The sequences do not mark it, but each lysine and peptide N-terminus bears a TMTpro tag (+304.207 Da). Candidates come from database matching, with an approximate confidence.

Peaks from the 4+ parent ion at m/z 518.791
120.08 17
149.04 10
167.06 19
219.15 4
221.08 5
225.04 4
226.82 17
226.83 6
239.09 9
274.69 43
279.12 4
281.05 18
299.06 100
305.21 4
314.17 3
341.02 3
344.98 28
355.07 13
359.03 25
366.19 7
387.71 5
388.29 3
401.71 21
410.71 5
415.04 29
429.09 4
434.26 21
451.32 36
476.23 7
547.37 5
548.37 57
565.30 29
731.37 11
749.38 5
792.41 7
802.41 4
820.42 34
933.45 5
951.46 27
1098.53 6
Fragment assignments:
y1 451.32
y2 548.37
y2++ 274.69
b1 434.26
b2 565.30
b4 749.38
b5 820.42
b6 951.46
b7 1098.53
b4-H2O 731.37
b5-H2O 802.41
b6-H2O 933.45
int(MF) 279.12
int(VVD) 314.17
immonium F 120.08
tag ion 305.21
What it could be:
* EMPSAMFVVDLPK: 0.99
Monoisotopic mass: 2071.1343 Da; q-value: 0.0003; Protein: Small ribosomal subunit protein uS2 (rpsB, Q6MGY6); Position in protein: 156-168; Order not fixed by the main ion series: P3-S4, V8-L11

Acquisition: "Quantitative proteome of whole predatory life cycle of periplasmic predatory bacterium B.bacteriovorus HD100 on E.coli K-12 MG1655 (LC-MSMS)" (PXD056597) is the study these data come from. Taxon: Bdellovibrio bacteriovorus HD100. Recorded for this sample: strain: HD100 and K-12 MG1655; material: cell pellet; genotype: wild type; medium: Ca/HEPES buffer. Protease: trypsin. The instrument was Orbitrap Fusion Lumos.